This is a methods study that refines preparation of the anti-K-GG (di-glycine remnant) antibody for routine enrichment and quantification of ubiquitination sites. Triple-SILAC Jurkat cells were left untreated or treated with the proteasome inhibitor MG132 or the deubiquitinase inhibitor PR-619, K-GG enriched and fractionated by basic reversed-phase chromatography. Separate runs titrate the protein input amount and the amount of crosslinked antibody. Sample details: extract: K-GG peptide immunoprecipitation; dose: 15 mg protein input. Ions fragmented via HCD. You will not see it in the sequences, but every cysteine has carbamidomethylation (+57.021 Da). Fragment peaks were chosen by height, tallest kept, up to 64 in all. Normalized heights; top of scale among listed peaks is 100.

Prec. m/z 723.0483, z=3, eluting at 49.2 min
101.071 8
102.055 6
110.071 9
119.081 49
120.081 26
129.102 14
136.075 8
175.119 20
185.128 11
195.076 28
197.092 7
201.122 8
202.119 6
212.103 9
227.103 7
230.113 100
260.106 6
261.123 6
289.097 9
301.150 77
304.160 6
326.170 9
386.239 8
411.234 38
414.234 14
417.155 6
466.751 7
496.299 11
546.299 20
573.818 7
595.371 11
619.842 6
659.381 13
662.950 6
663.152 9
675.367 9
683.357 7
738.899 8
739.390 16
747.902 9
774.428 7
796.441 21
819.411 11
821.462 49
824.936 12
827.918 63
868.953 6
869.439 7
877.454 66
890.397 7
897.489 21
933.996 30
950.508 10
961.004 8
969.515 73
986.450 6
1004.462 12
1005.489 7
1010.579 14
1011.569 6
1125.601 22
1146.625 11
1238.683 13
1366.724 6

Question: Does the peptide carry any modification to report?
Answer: No modification to report.

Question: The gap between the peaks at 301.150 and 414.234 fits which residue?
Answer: The spacing comes out at 113.084. That corresponds to leucine or isoleucine (L/I), residue mass 113.084.

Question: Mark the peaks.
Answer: 101.071 = imm(Q) | 102.055 = imm(E) | 110.071 = imm(H) | 185.128 = AI internal | 202.119 = a2 | 212.103 = b2-H2O | 230.113 = b2 | 260.106 = VC internal | 289.097 = CQ internal | 301.150 = b3 | 386.239 = a4 | 414.234 = b4 | 417.155 = CQQ internal | 546.299 = y4 | 619.842 = y10(2+) | 659.381 = y5 | 675.367 = y11-NH3(2+) | 738.899 = y12-H2O(2+) | 739.390 = y12-NH3(2+) | 747.902 = y12(2+) | 796.441 = y6 | 819.411 = y13-NH3(2+) | 827.918 = y13(2+) | 877.454 = y14(2+) | 897.489 = y7 | 933.996 = y15(2+) | 961.004 = y16-NH3(2+) | 969.515 = y16(2+) | 1010.579 = y8 | 1125.601 = y9 | 1238.683 = y10

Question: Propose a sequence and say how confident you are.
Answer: TQAIVCQQLDLTHLKERN
Probability correct: 99%